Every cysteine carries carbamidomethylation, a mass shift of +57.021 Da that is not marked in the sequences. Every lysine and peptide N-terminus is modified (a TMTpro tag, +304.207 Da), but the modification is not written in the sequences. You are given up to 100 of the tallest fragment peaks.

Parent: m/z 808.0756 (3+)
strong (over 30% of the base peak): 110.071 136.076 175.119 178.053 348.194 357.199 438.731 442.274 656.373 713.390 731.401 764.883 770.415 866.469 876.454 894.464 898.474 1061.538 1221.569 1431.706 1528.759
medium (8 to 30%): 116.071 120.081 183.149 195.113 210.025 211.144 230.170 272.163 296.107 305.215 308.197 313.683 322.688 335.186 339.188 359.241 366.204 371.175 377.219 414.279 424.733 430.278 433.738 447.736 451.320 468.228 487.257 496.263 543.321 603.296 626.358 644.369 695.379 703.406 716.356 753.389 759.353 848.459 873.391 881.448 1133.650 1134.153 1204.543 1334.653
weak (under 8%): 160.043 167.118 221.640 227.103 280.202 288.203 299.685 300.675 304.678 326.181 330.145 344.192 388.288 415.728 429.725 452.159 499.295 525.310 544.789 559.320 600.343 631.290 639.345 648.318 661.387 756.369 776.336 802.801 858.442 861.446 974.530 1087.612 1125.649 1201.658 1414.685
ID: HTTSYPPLCYQNPEAALR, near certain
Modified residues: only the fixed ones
Explained intensity: 79%
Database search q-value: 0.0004
Protein's organism: Mus musculus
Residues whose order the peaks leave open: none
Interpreted peaks: 764.883: y13^2 | 656.373: y6 | 1431.706: y12 | 894.464: b5 | 1221.569: y10 | 357.199: b4-H2O^2 | 1061.538: y9 | 731.401: b4 | 876.454: b5-H2O | 770.415: y7 | 866.469: a5 | 136.076: Y immonium | 713.390: b4-H2O | 898.474: y8 | 442.274: b1 | 175.119: y1 | 1528.759: y13 | 110.071: H immonium | 438.731: b5-H2O^2 | 1334.653: y11 | 644.369: b3 | 430.278: y4 | 366.204: b4^2 | 313.683: b3-H2O^2 | 496.263: b6^2 | 543.321: b2 | 308.197: PPL internal | 183.149: PL-CO internal | 468.228: PPLC internal | 447.736: b5^2 | 716.356: y12^2 | 305.215: intact tag | 371.175: PLC internal | 322.688: b3^2 | 487.257: b6-H2O^2 | 414.279: a1 | 881.448: y8-NH3 | 753.389: y7-NH3 | 703.406: a4 | 626.358: b3-H2O | 195.113: PP internal | 1204.543: y10-NH3 | 759.353: PPLCYQ internal | 211.144: PL internal | 359.241: y3 | 272.163: b2^2 | 221.640: b1^2 | 1414.685: y12-NH3 | 639.345: y6-NH3 | 756.369: y13-NH3^2 | 227.103: PE internal | 288.203: y2 | 167.118: PP-CO internal | 776.336: PLCYQN internal | 544.789: b7^2 | 559.320: y5 | 631.290: PPLCY internal | 525.310: b2-H2O | 452.159: CYQ internal | 1201.658: b8

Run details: Organisms in this study: Acyrthosiphon pisum and Mus musculus. The proteins were cleaved with trypsin. Fragmented by HCD.